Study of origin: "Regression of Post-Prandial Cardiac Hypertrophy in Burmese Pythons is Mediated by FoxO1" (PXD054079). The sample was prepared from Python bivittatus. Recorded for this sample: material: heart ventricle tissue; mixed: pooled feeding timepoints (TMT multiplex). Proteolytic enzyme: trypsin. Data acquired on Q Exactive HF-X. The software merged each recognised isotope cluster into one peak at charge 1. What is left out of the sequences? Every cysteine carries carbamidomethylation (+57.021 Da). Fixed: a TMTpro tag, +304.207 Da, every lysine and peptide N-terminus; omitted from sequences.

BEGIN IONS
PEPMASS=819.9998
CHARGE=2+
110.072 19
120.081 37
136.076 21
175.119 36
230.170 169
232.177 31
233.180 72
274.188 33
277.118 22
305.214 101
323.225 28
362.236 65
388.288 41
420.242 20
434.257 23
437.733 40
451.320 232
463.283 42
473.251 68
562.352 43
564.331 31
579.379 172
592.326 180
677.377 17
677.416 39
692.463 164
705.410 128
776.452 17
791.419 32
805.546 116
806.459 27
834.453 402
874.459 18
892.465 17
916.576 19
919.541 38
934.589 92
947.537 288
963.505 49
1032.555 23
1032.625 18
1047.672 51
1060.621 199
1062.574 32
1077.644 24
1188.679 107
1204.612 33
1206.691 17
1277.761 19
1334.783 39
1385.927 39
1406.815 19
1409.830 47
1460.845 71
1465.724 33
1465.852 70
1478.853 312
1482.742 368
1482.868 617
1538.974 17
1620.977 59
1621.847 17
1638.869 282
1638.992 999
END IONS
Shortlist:
  GTEIEILQK - 99%
Elemental formula: C61[13C]14H129N13[15N]4O22
Calculated mass: 1637.9849 Da
Cleavages seen: 8 of 8
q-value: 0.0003
Organism: Python bivittatus
Residues the ladder does not order: none
Assignments:
y1: 451.320
y2: 579.379
y3: 692.463
y4: 805.546
y5: 934.589
y6: 1047.672
y8: 1277.761
b1: 362.236
b2: 463.283
b3: 592.326
b4: 705.410
b5: 834.453
b6: 947.537
b7: 1060.621
b8: 1188.679
y2-NH3: 562.352
y5-H2O: 916.576
a3: 564.331
a4: 677.416
a5: 806.459
a6: 919.541
a7: 1032.625
precursor: 1638.992
cleaved tag: 305.214